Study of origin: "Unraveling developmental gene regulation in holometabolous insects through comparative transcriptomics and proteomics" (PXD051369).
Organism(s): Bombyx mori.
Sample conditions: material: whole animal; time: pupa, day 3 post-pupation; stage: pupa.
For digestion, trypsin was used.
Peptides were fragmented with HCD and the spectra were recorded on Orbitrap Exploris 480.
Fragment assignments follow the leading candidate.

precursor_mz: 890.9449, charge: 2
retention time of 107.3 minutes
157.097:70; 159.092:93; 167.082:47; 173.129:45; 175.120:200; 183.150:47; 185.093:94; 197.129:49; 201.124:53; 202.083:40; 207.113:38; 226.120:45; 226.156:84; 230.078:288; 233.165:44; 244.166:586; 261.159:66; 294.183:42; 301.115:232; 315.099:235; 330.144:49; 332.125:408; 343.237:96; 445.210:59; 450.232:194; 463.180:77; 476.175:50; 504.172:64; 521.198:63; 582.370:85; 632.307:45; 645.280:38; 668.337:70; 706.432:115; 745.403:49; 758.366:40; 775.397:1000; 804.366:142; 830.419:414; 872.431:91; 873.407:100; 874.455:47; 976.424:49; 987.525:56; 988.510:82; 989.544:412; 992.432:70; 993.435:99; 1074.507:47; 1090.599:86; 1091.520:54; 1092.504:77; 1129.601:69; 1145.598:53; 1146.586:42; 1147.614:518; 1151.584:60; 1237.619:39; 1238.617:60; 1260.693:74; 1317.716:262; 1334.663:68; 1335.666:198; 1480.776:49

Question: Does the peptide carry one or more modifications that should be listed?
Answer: No, none to report.

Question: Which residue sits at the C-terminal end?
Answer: Arginine [R].

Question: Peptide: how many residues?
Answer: 17 residues.

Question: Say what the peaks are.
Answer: y1 (175.120); y6 (706.432); y9 (989.544); y10 (1090.599); y11 (1147.614); y12 (1260.693); y13 (1317.716); y14 (1480.776); b2 (230.078); b3 (301.115); b5 (521.198); y11-H2O (1129.601); b5-NH3 (504.172); a2 (202.083)

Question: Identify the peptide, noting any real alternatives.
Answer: DNAYGIGTPADLYAALR (99%)

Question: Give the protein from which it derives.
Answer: Aminopeptidase (100127099, I3VR72), residues 414 to 430.

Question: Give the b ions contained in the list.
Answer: b2, b3 and b5.

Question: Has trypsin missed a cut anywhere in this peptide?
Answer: Zero missed sites.

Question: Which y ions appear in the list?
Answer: y1, y6, y9, y10, y11, y12, y13 and y14.